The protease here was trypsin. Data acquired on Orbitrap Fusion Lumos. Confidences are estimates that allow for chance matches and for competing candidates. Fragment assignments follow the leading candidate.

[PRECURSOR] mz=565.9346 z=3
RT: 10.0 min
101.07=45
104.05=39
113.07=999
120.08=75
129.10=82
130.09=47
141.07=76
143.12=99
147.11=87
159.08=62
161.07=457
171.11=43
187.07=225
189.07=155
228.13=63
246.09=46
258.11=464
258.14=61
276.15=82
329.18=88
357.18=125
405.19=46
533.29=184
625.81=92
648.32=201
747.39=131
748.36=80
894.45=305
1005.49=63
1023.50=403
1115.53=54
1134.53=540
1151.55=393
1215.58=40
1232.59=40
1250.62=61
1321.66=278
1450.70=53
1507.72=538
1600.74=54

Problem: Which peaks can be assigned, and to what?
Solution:
y1 +K: 147.11
y2 +E: 276.15
y4 +KE: 533.29
y5 +D: 648.32
y6 +V: 747.39
y7 +F: 894.45
y8 +E: 1023.50
y9 +Q: 1151.55
y10 +V: 1250.62
y10++: 625.81
y11 +A: 1321.66
y12 +E: 1450.70
y13 +G: 1507.72
b2 +GM: 189.07
b3 +G: 246.09
y1-H2O: 129.10
y1-NH3: 130.09
y2-H2O: 258.14
y8-H2O: 1005.49
y9-NH3: 1134.53
a2: 161.07
int(AV-CO): 143.12
int(GE-CO): 159.08
int(AV): 171.11
int(GE): 187.07
int(VQ): 228.13
int(QE): 258.11
int(VQE): 357.18
immonium Q: 101.07
immonium M: 104.05
immonium F: 120.08

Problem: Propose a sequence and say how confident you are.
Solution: GMGEAVQEFVDKEEK (confident, 99%)

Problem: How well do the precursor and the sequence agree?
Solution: m/z (calc) = 565.9347; error = -0.1 ppm.

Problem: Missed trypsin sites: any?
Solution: Cleavage was missed after K12, for a total of 1.